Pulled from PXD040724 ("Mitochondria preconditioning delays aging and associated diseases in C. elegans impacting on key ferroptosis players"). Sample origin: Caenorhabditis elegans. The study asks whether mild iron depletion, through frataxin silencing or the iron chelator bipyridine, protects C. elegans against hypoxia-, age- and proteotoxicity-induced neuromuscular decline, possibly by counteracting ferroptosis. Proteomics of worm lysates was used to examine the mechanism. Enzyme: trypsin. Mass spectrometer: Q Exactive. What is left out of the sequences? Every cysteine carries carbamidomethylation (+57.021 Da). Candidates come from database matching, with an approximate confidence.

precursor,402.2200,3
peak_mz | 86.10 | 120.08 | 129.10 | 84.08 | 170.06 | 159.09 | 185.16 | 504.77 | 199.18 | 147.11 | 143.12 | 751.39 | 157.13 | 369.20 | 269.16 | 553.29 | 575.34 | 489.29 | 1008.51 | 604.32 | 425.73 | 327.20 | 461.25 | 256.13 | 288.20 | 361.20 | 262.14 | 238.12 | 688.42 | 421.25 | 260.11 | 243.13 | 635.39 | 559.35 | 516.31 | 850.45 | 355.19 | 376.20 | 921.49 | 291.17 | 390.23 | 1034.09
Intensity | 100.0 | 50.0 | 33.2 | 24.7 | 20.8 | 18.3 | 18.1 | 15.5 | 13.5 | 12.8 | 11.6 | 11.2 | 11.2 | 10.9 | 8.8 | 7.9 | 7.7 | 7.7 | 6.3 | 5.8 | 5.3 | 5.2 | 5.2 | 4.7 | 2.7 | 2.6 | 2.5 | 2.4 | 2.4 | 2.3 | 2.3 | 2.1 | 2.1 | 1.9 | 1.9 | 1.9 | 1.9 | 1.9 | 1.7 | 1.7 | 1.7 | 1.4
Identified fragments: y(2) 361.20, y(3) 489.29, y(4) 604.32, y(5) 751.39, y(5)(2+) 376.20, y(6) 850.45, y(6)(2+) 425.73, y(7) 921.49, y(7)(2+) 461.25, y(8) 1008.51, y(8)(2+) 504.77, y(9)(2+) 553.29, y(9)(3+) 369.20, b(4) 355.19, a(4) 327.20, PSA-18 internal 238.12, PSA internal 256.13, immonium K-17 84.08, immonium F 120.08, immonium W 159.09
Best candidate: VPSAVFDKWR (near certain, 99%)
Theoretical neutral mass: 1203.6400 Da
Mass error: -1.6 ppm
Explained intensity: 42%
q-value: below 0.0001
Protein: PH domain-containing protein (CELE_F42C5.9, Q20329)
Location: 141-150
Protein's organism: Caenorhabditis elegans
Measured neutral mass: 1203.638 Da
Order not fixed by the main ion series: W9-R10